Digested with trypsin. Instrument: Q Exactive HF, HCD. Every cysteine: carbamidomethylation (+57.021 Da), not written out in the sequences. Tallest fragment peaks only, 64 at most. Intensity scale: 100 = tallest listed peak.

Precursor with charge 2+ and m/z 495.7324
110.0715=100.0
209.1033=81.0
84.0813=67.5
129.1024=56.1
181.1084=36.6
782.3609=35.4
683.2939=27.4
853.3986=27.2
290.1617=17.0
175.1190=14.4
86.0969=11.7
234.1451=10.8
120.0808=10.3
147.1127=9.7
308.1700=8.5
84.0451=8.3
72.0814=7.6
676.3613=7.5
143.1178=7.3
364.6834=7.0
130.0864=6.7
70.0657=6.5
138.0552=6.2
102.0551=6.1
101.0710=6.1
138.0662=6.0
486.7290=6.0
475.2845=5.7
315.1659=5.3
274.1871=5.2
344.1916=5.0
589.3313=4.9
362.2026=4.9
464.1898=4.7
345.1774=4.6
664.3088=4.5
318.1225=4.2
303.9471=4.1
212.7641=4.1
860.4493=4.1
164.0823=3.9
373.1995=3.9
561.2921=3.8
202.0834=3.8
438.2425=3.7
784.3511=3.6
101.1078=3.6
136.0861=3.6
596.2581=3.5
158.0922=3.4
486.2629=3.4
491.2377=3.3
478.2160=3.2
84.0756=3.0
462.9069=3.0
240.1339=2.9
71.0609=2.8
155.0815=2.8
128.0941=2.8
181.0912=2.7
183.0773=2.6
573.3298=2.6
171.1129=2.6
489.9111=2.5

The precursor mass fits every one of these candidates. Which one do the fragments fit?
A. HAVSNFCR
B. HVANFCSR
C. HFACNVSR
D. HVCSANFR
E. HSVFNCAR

Candidate A: HAVSNFCR. The b and y ion matches total 7 for A, 4 for B, 2 for C, 2 for D and 2 for E.

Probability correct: 99%
Peak annotations: immonium V at 72.0814, immonium H at 110.0715, immonium F at 120.0808, AV-CO internal at 143.1178, y1-NH3+ at 158.0922, AV internal at 171.1129, y1+ at 175.1190, a2+ at 181.1084, SN internal at 202.0834, b2+ at 209.1033, b3-H2O+ at 290.1617, b3+ at 308.1700, y2-NH3+ at 318.1225, p-H2O++ at 486.7290, b5-H2O+ at 491.2377, y4+ at 596.2581, y5+ at 683.2939, y6+ at 782.3609, y7+ at 853.3986
Further peaks fit a co-eluting peptide: KKEFEM[Oxidation]SNLQSK [z=3] - y1+ at 147.1127, y2+ at 234.1451, y3+ at 362.2026, y4+ at 475.2845, y5+ at 589.3313, y6+ at 676.3613